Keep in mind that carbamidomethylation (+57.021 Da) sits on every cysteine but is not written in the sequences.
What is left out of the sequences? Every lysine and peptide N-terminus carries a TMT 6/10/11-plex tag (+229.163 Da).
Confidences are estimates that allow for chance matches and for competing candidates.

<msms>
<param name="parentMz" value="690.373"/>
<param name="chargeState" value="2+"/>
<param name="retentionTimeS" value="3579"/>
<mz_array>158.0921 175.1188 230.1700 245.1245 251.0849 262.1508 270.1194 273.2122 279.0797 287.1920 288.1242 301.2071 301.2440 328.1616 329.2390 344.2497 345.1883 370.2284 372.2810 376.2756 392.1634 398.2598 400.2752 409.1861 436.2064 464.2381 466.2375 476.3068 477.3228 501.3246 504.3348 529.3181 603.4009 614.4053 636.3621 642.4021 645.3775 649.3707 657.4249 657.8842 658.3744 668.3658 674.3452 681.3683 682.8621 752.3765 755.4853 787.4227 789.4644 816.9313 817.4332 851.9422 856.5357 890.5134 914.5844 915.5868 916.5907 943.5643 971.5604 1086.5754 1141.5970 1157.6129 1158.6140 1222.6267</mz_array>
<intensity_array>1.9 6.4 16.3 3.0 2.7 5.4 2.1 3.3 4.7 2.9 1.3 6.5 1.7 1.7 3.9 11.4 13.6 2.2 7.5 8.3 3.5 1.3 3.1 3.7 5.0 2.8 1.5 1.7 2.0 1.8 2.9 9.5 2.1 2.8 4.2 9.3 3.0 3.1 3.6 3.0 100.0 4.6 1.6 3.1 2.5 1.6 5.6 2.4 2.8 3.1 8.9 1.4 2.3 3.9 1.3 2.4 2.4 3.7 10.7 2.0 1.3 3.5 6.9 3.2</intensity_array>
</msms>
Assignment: GLEILTDM(ox)SR
Probability correct: 50%
Other contenders: GIEILTDM(ox)SR - 50%
Neutral mass: 1378.731 Da
Identified fragments under the best match:
y1	175.12
y2	262.15
y3	409.19
b1	287.19
b2	400.28
b3	529.32
b4	642.40
b5	755.49
b6	856.54
b7	971.56
y1-NH3	158.09
y2-NH3	245.12
y3-CH4SO	345.19
y3-NH3	392.16
y6-CH4SO	674.35
a2	372.28
a3	501.32
a4	614.41
a7	943.56
parent-CH4SO 2+	658.37
parent-H2O 2+	681.37
tag ion	230.17

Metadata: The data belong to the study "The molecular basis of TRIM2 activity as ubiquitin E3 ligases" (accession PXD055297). The study covers Homo sapiens and Mus musculus. Lysis, reduction/alkylation, SP3 trypsin digestion, TMT isobaric labelling, pooling, offline high pH reversed-phase fractionation; nanoLC C18 with DDA on Orbitrap Fusion Lumos, positive mode. The sample: method: TMT isobaric labelling, high pH reversed-phase fractionation, nanoLC-MS/MS DDA; fraction: fraction 11. The sample was digested using trypsin. Acquired with HCD fragmentation.